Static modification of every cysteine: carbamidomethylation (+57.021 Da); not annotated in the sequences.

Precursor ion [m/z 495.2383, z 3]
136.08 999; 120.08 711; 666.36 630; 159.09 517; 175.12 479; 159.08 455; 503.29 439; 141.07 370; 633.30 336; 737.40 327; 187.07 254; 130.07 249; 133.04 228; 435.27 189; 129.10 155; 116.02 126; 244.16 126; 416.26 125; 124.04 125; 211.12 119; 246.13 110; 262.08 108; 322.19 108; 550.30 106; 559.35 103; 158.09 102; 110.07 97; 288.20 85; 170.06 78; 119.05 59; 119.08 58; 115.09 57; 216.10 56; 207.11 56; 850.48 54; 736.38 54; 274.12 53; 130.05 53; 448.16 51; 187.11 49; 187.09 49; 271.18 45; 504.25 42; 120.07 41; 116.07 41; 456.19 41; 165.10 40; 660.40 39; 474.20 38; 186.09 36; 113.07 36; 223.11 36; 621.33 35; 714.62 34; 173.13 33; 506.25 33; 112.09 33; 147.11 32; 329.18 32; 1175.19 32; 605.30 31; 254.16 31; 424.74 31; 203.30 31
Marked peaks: 175.12 y1+ +R | 288.20 y2+ +L | 416.26 y3+ +Q | 503.29 y4+ +S | 666.36 y5+ +Y | 737.40 y6+ +A | 850.48 y7+ +I | 187.07 b2+ +GE | 474.20 b4+ +WT | 158.09 y1-NH3+ | 271.18 y2-NH3+ | 456.19 b4-H2O+ | 159.08 a2+ | 216.10 int. SQ | 246.13 int. CI-CO | 262.08 int. TC | 274.12 int. CI | 329.18 int. SQL | 448.16 int. WTC | 112.09 imm(R-NH3) | 133.04 imm(C(cam)) | 136.08 imm(Y) | 159.09 imm(W)
Proposed sequence: GEWTCIAYSQLR, high, 99%
Modifications: only the fixed ones
Elemental formula: C65H98N18O20S
Precursor mass error: +0.4 ppm
Intensity explained: 56%
Source protein: Fibronectin (FN1, P02751)
Position in protein: 504-515
Taxon: Homo sapiens

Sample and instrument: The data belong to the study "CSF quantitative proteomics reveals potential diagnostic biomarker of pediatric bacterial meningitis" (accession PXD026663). Origin (species): Homo sapiens. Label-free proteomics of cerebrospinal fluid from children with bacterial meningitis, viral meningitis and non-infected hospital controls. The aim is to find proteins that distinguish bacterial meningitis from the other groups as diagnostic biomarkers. Sample conditions: material: cerebrospinal fluid. enzyme=trypsin. What were the spectra measured on? Q Exactive. Note that fragments of known charge are reported as if singly charged.